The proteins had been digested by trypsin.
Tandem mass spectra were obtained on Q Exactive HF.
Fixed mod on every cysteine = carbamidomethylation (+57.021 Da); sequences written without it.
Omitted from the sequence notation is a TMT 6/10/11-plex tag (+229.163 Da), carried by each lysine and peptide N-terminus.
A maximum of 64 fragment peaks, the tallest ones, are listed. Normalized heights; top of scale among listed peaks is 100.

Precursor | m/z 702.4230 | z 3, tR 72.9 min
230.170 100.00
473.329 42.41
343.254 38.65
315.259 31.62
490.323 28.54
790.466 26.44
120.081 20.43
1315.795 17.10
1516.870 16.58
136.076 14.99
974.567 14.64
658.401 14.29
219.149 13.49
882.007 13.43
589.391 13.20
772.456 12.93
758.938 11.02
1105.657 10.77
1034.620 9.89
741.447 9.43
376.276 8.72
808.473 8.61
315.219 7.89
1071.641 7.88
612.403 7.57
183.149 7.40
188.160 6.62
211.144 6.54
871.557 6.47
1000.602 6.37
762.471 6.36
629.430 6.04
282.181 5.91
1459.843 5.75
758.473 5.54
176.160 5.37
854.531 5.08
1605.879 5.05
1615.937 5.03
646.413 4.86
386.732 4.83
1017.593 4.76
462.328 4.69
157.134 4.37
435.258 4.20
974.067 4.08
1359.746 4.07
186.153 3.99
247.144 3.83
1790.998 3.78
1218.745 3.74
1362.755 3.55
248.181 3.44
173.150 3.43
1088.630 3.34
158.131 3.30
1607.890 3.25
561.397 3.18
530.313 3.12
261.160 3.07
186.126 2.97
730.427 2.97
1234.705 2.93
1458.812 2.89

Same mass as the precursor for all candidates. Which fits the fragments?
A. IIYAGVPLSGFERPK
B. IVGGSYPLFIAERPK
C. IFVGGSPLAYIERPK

IFVGGSPLAYIERPK, choice C. Count of matched b and y ions: 7 for A, 7 for B and 26 for C.

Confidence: high, 99%
Marked peaks: 120.081 Imm-F, 136.076 Imm-Y, 183.149 internal-PL-CO, 211.144 internal-PL, 219.149 internal-FV-CO, 230.170 whole tag, 247.144 internal-FV, 282.181 internal-PLA, 315.219 y3²⁺, 315.259 a1, 343.254 b1, 376.276 y1, 462.328 a2, 473.329 y2, 490.323 b2, 561.397 a3, 589.391 b3, 612.403 y3-NH3, 629.430 y3, 646.413 b4, 658.401 y9²⁺, 730.427 y11²⁺, 741.447 y4-NH3, 758.473 y4, 758.938 y12²⁺, 762.471 a6, 772.456 b6-H2O, 790.466 b6, 808.473 y13²⁺, 854.531 y5-NH3, 871.557 y5, 882.007 y14²⁺, 1000.602 b8, 1017.593 y6-NH3, 1034.620 y6, 1071.641 b9, 1088.630 y7-NH3, 1105.657 y7, 1218.745 y8, 1234.705 b10, 1315.795 y9, 1458.812 b12-H2O, 1459.843 y11, 1516.870 y12, 1615.937 y13